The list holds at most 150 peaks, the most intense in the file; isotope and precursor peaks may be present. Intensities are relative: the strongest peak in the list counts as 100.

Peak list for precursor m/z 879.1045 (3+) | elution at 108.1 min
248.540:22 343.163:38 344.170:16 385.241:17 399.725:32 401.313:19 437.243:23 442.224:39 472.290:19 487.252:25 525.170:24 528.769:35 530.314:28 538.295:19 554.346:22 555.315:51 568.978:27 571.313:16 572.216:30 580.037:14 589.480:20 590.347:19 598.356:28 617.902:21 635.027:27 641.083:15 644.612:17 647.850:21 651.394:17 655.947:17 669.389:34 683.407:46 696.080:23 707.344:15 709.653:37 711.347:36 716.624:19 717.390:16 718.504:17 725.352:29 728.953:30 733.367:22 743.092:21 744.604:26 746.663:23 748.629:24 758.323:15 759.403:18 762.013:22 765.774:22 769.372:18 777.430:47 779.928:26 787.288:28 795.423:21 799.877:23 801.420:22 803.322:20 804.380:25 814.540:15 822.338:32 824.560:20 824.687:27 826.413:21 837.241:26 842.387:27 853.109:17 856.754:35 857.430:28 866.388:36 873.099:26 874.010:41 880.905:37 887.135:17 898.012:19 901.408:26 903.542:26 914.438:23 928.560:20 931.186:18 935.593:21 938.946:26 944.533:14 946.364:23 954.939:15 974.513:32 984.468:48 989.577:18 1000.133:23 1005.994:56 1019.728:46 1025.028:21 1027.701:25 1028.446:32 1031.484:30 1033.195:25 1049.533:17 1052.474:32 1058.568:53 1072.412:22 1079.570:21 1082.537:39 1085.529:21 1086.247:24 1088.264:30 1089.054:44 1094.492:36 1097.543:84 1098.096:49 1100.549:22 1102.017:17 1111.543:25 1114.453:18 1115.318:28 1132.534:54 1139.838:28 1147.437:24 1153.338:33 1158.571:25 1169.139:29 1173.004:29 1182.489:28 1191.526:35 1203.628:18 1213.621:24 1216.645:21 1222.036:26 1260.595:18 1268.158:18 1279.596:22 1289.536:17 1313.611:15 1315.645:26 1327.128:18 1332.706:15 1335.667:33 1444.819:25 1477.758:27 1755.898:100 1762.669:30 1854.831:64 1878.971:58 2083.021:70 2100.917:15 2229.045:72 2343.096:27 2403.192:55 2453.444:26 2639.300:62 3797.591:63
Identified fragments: y18++ at 1097.543; y15 at 1854.831; y20-H2O at 2403.192; b5 at 555.315; y16++ at 984.468; y18-NH3++ at 1089.054; b4 at 442.224; b18++ at 1082.537; b3 at 343.163; y9 at 1191.526; y8 at 1028.446; p-H2O+++ at 873.099; b13 at 1444.819; b14-H2O++ at 795.423; b5-NH3 at 538.295; b11 at 1203.628; b3 iso1 at 344.170; b8 at 944.533
Top hit: VDQVIILYSGDKIYDDYYPDLK
Assignment confidence: probable, 90%
Other contenders: -
Formula: C123H183N25O39; Monoisotopic mass: 2634.3105 Da; Precursor mass error: -7.1 ppm; Bonds covered: 10 of 21; From protein: Coxsackievirus and adenovirus receptor (CXADR, P78310); Observed mass: 2634.292 Da; Order taken from the database: V1-Q3, S9-D11, K12-I13, D15-Y18, P19-K22

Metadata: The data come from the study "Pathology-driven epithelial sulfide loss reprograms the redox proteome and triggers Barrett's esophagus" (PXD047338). Sample origin: Homo sapiens. Experimental condition: material: esophageal biopsy. Cleaved with trypsin. Instrument = timsTOF Pro 2.